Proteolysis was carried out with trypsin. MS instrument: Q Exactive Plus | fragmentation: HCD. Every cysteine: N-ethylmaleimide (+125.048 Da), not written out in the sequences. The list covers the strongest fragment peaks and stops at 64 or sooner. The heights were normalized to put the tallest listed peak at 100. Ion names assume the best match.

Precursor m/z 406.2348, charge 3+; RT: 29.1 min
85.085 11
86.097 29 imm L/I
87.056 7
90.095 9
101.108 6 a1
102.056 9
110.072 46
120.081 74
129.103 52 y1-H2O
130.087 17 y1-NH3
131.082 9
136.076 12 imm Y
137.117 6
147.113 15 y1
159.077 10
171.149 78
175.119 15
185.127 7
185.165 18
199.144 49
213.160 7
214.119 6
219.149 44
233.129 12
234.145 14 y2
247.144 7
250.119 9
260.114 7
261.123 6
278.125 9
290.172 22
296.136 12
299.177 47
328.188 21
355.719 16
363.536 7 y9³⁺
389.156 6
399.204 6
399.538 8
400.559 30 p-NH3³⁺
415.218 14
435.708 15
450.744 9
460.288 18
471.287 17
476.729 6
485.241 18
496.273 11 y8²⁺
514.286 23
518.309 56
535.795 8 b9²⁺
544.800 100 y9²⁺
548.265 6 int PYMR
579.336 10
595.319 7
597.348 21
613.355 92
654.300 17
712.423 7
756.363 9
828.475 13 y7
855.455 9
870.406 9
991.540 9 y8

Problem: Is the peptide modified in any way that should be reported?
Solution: No reportable modification.

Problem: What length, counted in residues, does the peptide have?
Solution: Number of residues: 10.

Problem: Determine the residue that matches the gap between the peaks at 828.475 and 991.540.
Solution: The two peaks differ by 163.065; this matches tyrosine (Y), residue mass 163.063.

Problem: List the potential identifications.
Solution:
#1 KPYMRPPLSK [0.98]